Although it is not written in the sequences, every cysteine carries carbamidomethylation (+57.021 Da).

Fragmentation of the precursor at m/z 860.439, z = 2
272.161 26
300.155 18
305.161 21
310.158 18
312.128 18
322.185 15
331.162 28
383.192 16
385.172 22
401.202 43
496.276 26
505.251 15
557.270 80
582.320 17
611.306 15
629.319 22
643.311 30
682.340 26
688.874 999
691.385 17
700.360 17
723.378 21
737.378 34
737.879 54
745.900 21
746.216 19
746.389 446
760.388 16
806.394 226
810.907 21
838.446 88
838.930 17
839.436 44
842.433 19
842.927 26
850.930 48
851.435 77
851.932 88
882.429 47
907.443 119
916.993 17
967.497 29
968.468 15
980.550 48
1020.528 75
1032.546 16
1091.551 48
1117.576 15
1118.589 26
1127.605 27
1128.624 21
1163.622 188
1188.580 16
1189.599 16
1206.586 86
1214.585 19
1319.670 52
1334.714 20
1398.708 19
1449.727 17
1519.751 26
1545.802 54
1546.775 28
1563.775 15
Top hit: TVAELDALTPGFSWGR, probability 99%
Mods: none
Formula: C78H118N20O24
Calculated mass: 1718.8628 Da
Share of listed intensity explained: 28%
Taxon: Myxococcus xanthus
Residues whose order the peaks leave open: T1-V2, P10-F12, S13-R16
Annotation:
272.161	b3
300.155	int(VAE)
383.192	b4-18
401.202	b4
496.276	b5-18
505.251	y4
611.306	b6-18
629.319	b6
682.340	b7-18
700.360	b7
760.388	y14^2
806.394	y7
851.435	precursor-18^2
851.932	precursor-17^2
907.443	y8
1020.528	y9
1091.551	y10
1188.580	y11-18
1206.586	y11
1319.670	y12
1519.751	y14

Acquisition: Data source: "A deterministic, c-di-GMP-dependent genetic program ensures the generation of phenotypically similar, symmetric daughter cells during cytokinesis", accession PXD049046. Sample origin: Myxococcus xanthus. Enzyme: trypsin. Fragmentation: HCD; instrument: Orbitrap Exploris 480.